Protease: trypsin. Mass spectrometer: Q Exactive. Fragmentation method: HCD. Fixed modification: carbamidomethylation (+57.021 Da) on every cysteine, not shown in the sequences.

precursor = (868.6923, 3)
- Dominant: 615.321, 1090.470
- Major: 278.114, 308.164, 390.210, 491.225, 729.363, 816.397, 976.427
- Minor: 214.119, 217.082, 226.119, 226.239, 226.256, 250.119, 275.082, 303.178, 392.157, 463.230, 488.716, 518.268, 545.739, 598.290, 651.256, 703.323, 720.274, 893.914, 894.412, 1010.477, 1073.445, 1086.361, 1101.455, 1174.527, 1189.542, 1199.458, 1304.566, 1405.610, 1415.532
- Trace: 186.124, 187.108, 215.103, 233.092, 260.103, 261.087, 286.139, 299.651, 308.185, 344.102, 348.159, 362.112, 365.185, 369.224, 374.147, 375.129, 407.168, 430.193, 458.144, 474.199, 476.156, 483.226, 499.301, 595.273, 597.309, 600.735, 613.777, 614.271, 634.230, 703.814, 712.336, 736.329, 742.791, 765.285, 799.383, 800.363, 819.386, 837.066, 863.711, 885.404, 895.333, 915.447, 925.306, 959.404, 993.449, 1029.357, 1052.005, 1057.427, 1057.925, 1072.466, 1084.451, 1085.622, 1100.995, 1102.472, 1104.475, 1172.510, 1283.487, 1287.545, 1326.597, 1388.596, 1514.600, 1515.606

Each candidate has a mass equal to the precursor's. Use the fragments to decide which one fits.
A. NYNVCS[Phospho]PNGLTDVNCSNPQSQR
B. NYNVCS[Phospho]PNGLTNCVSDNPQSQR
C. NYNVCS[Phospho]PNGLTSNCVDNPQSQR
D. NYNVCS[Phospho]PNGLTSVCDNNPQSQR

Option: A; peptide: NYNVCS[Phospho]PNGLTDVNCSNPQSQR. Matching b and y ions: 26 for A, 19 for B, 19 for C and 19 for D.

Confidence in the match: firm, 99%
Explained peaks:
  615.321 y5
  1090.470 y9
  816.397 y7
  976.427 y8
  278.114 b2
  729.363 y6
  308.164 y5^2+
  390.210 y3
  491.225 b4
  392.157 b3
  250.119 a2
  1415.532 b12
  1405.610 y12
  651.256 b5
  545.739 y9^2+
  1073.445 y9-NH3
  303.178 y2
  894.412 y16^2+ isotope
  1304.566 y11
  1189.542 y10
  518.268 y4
  226.119 int(PQ)
  598.290 y5-NH3
  720.274 b6-H3PO4
  488.716 y8^2+
  217.082 int(TD)
  214.119 int(NV)
  463.230 a4
  275.082 int(NC)
  893.914 y16^2+
  1199.458 b10
  187.108 int(DV-CO)
  634.230 b5-NH3
  1388.596 y12-NH3
  186.124 int(NV-CO)
  1057.925 y18^2+ isotope
  362.112 int(NCS)
  595.273 y10^2+
  260.103 b2-H2O
  1287.545 y11-NH3
  476.156 int(NCSN)
  261.087 b2-NH3
  365.185 y6^2+
  1515.606 b13 isotope
  1029.357 b8
  597.309 y5-H2O
  1172.510 y10-NH3
  959.404 y8-NH3
  712.336 y6-NH3
  474.199 b4-NH3
  885.404 y16-NH3^2+
  344.102 int(NCS-H2O)
  430.193 int(TDVN)
  1514.600 b13
  1057.427 y18^2+
  375.129 b3-NH3
  374.147 b3-H2O
  1283.487 b11-NH3
  215.103 int(DV)
  299.651 y5-NH3^2+
  1072.466 y9-H2O